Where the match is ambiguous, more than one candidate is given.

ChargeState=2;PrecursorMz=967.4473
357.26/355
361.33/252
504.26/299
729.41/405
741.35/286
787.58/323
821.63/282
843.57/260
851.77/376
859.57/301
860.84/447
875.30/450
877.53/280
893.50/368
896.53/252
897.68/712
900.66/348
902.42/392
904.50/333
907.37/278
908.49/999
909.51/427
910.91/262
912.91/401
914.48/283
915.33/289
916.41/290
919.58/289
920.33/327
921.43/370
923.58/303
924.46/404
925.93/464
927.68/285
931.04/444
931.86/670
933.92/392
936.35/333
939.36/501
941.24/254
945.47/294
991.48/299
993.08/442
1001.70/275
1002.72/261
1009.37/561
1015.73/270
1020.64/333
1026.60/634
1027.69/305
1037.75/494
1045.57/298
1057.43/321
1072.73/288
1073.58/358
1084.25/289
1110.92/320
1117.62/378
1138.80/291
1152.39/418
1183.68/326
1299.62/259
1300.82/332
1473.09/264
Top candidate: [Carbamidomethyl]-ADIFMFDEPSSYLDVK
Conf.: 0.25
Competing matches: AD[Carbamidomethyl]IFMFDEPSSYLDVK, 0.05
Observed mass: 1932.880 Da
Ion assignments (best match): 361.33 -> y3+; 908.49 -> y8+; 1037.75 -> y9+; 1152.39 -> y10+; 1299.62 -> y11+; 357.26 -> b3+; 504.26 -> b4+; 897.68 -> b7+; 1026.60 -> b8+; 909.51 -> y8+ iso1; 1027.69 -> b8+ iso1

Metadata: Species of origin: Homo sapiens. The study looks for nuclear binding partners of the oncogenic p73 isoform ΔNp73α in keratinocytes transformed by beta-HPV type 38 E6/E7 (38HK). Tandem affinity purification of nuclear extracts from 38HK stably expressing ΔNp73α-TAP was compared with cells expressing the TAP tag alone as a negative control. Recorded for this sample: strain: 38HK (HPV38 E6/E7-transformed keratinocytes); material: nuclear protein extract; extract: tandem affinity purification (IgG then calmodulin). The proteins had been digested by trypsin. Fragmentation by CID; spectra measured on LTQ Orbitrap Elite. Fragment tolerance: 0.5 m/z.